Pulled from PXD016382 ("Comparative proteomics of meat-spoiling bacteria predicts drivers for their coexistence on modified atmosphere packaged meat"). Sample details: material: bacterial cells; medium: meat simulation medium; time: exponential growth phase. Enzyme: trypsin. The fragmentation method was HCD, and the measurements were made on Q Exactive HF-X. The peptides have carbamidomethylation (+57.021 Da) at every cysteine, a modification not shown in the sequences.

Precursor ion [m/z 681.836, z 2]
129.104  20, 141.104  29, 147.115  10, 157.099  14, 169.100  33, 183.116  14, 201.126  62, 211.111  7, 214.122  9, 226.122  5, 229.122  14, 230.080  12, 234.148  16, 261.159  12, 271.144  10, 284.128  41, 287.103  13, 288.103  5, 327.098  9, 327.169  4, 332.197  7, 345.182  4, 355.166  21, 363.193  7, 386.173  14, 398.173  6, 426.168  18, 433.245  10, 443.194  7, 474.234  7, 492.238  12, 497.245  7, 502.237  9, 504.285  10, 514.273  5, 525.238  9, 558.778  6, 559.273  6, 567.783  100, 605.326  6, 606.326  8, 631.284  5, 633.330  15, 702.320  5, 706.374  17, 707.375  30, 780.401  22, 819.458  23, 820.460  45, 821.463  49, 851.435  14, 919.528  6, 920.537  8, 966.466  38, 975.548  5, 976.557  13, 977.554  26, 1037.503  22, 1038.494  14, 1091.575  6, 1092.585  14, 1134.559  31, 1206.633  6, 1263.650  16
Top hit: EVPADAFEATANK
ID confidence: 90%
Mods: none
Molecular formula: C59H91N15O22
Intensity explained: 46%
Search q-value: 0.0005
Precursor neutral mass: 1361.657 Da
Peak annotations: y1-18 (129.10); y1 (147.12); a2 (201.13); b2-18 (211.11); b2 (229.12); y2 (261.16); int PAD (284.13); y3 (332.20); int PADA (355.17); y4 (433.25); int PADAF (502.24); y5 (504.29); y11-18(2+) (558.78); y11-17(2+) (559.27); y11(2+) (567.78); int PADAFE (631.28); y6 (633.33); y7 (780.40); y8 (851.44); y9 (966.47); y10 (1037.50); y11 (1134.56)